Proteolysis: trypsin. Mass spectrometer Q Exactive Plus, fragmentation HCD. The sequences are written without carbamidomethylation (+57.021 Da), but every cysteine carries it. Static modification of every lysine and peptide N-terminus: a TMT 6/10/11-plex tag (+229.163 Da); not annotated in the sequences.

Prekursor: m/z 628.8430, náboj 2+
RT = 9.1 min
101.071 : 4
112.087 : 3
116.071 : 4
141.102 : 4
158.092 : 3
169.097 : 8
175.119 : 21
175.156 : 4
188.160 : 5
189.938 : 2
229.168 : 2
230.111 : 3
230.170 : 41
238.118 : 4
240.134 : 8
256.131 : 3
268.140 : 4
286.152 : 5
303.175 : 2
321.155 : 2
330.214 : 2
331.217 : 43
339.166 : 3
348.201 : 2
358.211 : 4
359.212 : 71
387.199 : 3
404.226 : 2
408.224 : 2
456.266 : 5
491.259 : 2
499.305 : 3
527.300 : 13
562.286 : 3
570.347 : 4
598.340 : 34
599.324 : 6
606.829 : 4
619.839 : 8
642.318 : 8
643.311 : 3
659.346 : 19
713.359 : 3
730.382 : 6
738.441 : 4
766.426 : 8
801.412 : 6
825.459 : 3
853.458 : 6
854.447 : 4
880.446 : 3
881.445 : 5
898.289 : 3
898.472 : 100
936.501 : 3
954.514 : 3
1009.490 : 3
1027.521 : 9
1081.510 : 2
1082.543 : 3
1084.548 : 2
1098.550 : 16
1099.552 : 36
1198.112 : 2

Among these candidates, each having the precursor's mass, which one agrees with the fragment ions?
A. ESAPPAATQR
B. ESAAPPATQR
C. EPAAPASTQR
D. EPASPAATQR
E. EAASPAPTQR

Which one? C, EPAAPASTQR.

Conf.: very strong
Fragment annotation: 101.071 (Q immonium), 112.087 (R-NH3 immonium), 141.102 (int PA-CO), 158.092 (y1-NH3), 169.097 (int PA), 175.119 (y1), 230.111 (int TQ), 230.170 (tag ion), 238.118 (int PAS-H2O), 240.134 (int PAA), 256.131 (int PAS), 286.152 (y2-NH3), 303.175 (y2), 331.217 (a1), 359.212 (b1), 387.199 (y3-NH3), 404.226 (y3), 408.224 (int PAAPA), 456.266 (b2), 491.259 (y4), 499.305 (a3), 527.300 (b3), 562.286 (y5), 570.347 (a4), 598.340 (b4), 619.839 (p-H2O²⁺), 642.318 (y6-NH3), 659.346 (y6), 713.359 (y7-NH3), 730.382 (y7), 766.426 (b6), 801.412 (y8), 825.459 (a7), 853.458 (b7), 881.445 (y9-NH3), 898.472 (y9), 936.501 (b8-H2O), 954.514 (b8)